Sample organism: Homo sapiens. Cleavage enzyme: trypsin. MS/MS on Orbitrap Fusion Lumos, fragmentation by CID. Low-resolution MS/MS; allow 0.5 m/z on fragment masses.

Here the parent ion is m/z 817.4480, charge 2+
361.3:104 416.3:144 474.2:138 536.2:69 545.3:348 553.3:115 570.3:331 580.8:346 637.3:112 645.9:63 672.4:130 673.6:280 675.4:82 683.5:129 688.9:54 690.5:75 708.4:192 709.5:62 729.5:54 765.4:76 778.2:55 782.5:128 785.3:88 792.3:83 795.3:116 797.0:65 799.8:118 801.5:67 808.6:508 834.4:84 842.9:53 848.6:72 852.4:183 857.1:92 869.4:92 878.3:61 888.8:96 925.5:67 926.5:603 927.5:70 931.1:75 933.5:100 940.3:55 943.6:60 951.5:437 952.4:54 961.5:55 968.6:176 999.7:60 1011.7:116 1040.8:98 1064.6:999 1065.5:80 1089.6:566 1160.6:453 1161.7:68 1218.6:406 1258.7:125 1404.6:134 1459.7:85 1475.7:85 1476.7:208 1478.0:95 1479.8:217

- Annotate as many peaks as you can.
  m/z 570.3: y5
m/z 683.5: y6
m/z 782.5: y7
m/z 869.4: y8
m/z 926.5: y9
m/z 1089.6: y10
m/z 1218.6: y11
m/z 416.3: b1
m/z 545.3: b2
m/z 708.4: b3
m/z 765.4: b4
m/z 852.4: b5
m/z 951.5: b6
m/z 1064.6: b7
m/z 1161.7: b8
m/z 1459.7: b11
m/z 553.3: y5-NH3
m/z 834.4: b5-H2O
m/z 933.5: b6-H2O
m/z 1258.7: b9-NH3
m/z 808.6: prec-H2O++
m/z 709.5: b3 M+1
m/z 927.5: y9 M+1
m/z 952.4: b6 M+1
m/z 1065.5: b7 M+1

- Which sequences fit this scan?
  (+229.16)-WEYGSVLPNALR
ID confidence: very strong

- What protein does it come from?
  DNA replication complex GINS protein PSF1 (GINS1, Q14691), residues 92 to 103.

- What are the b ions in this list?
  b1, b2, b3, b4, b5, b6, b7, b8 and b11.

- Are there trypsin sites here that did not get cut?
  Count: 0.

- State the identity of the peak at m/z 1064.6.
  The ion b7 accounts for m/z 1064.6: the first 7 residues (WEYGSVL), charge 1+.